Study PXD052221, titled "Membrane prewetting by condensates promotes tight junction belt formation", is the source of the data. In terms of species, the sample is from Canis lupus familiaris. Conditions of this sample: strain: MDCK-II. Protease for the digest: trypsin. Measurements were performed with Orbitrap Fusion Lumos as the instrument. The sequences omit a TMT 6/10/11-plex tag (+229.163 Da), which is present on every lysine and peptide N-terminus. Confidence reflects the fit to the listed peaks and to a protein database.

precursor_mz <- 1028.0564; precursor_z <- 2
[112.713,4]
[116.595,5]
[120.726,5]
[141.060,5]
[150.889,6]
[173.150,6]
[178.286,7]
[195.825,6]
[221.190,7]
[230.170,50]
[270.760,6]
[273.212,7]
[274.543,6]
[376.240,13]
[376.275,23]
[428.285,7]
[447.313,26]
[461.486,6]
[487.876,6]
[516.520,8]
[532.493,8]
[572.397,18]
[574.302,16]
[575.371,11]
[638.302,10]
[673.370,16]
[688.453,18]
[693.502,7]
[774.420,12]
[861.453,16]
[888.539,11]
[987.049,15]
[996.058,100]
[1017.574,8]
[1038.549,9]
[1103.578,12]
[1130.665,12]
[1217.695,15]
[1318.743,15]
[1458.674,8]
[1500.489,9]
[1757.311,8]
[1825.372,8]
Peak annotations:
* 376.275 = y_1
* 447.313 = y_2
* 575.371 = y_3
* 688.453 = y_4
* 888.539 = y_6
* 1017.574 = y_7
* 1130.665 = y_8
* 1217.695 = y_9
* 1318.743 = y_10
* 638.302 = b_4
* 861.453 = y_14-NH3²⁺
* 574.302 = b_4-CH4SO
* 673.370 = b_5-CH4SO
* 774.420 = b_6-CH4SO
* 1103.578 = b_9-CH4SO
* 376.240 = a_2
* 996.058 = precursor-CH4SO²⁺
* 230.170 = whole tag
Possible sequences:
1. SSM(+15.99)SVTSLEAELQAK: almost certain, 99%
Protein match: Sidoreflexin (SFXN1, A0A8C0M3P6) | Residues: 291-305